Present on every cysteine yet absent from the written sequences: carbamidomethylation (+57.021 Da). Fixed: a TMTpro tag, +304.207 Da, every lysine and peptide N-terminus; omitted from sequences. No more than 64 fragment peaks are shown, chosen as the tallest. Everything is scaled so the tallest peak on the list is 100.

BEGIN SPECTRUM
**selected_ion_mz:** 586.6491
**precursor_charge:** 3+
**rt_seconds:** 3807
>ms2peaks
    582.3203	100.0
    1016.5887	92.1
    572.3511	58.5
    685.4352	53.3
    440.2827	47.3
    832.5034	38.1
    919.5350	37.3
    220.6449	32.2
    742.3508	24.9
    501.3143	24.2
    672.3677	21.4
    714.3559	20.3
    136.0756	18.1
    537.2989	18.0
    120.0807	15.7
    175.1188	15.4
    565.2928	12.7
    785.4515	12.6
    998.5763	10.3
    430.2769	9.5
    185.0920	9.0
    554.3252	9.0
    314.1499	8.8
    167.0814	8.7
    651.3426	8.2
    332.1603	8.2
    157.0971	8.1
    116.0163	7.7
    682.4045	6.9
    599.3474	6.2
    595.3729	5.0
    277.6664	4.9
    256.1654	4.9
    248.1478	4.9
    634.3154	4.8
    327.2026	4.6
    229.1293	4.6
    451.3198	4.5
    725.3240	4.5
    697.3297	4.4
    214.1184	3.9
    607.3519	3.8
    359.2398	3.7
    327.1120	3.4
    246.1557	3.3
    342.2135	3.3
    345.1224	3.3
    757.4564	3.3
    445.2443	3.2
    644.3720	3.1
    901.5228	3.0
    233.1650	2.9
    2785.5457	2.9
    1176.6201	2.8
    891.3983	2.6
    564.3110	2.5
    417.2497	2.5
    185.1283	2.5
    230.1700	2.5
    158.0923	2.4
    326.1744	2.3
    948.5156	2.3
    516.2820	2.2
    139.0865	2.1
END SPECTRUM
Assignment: YNCPSFLAAALAR (very strong, 99%)
Chemical formula: C73[13C]7H125N19[15N]2O21S | Precursor error: -0.0 ppm | Intensity explained: 80% | Protein match: Protein phosphatase 1E (Ppm1e, Q80Z30) | Taxon: Rattus norvegicus
Interpreted peaks: 120.0807 imm F, 136.0756 imm Y, 157.0971 internal-PS-CO, 158.0923 y1-NH3, 167.0814 internal-PS-H2O, 175.1188 y1, 185.0920 internal-PS, 185.1283 internal-LA, 214.1184 internal-AAA, 229.1293 y2-NH3, 246.1557 y2, 256.1654 internal-LAA, 314.1499 internal-PSF-H2O, 327.1120 internal-CPS-H2O, 327.2026 internal-LAAA, 332.1603 internal-PSF, 342.2135 y3-NH3, 345.1224 internal-CPS, 359.2398 y3, 430.2769 y4, 440.2827 a1, 445.2443 internal-PSFL, 501.3143 y5, 516.2820 internal-PSFLA, 554.3252 a2, 564.3110 b2-H2O, 565.2928 b2-NH3, 572.3511 y6, 582.3203 b2, 685.4352 y7, 714.3559 a3, 725.3240 b3-NH3, 742.3508 b3, 832.5034 y8, 901.5228 y9-H2O, 919.5350 y9, 998.5763 y10-H2O, 1016.5887 y10, 1176.6201 y11

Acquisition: Species: Rattus norvegicus. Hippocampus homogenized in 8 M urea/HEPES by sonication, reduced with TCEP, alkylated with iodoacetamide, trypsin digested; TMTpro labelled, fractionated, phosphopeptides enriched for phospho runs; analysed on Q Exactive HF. Experimental condition: material: hippocampus; time: young adult (8 weeks old at start); tmt mix: ethanol gavage and water gavage rats; fraction: 17. The peptides result from digestion with trypsin. These spectra were measured on Q Exactive HF.